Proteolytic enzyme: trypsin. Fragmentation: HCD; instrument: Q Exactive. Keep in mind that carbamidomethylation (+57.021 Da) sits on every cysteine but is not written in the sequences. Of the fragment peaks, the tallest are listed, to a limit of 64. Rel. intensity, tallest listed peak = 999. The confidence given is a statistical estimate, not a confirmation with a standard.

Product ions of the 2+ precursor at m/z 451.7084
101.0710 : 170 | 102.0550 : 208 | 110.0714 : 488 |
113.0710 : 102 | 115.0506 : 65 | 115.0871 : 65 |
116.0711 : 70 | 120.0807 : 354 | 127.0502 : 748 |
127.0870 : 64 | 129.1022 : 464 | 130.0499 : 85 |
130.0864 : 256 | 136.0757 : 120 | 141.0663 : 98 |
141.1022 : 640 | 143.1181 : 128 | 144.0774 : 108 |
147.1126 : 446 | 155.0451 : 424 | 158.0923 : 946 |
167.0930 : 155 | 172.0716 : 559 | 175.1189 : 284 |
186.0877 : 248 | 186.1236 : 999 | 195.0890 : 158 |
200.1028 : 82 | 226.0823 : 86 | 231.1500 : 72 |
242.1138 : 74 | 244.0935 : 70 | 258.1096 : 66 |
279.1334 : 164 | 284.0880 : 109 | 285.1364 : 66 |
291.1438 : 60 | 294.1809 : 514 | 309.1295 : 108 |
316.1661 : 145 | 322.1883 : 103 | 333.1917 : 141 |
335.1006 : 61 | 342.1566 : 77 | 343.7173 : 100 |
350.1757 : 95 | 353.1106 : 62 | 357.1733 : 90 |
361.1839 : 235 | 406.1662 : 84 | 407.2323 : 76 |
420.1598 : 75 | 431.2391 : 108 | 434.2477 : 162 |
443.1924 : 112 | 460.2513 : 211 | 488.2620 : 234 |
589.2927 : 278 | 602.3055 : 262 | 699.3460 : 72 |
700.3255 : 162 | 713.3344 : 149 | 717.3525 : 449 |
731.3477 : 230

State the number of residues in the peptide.
8 residues in total.

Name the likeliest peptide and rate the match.
GNENGHFK
Probability correct: 99%

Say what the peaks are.
102.0550 -> imm E; 110.0714 -> imm H; 120.0807 -> imm F; 129.1022 -> y1-H2O; 130.0864 -> y1-NH3; 144.0774 -> a2; 147.1126 -> y1; 155.0451 -> b2-NH3; 172.0716 -> b2; 284.0880 -> b3-NH3; 294.1809 -> y2; 309.1295 -> internal NGH; 342.1566 -> internal GHF; 357.1733 -> y6-H2O++; 431.2391 -> y3; 443.1924 -> p-NH3++; 488.2620 -> y4; 602.3055 -> y5; 713.3344 -> y6-H2O; 731.3477 -> y6

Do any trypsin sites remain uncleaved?
Count: 0.

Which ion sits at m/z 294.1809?
The m/z 294.1809 peak is y2, meaning the last 2 residues (FK), charge 1+.

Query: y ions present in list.
y1, y2, y3, y4, y5 and y6.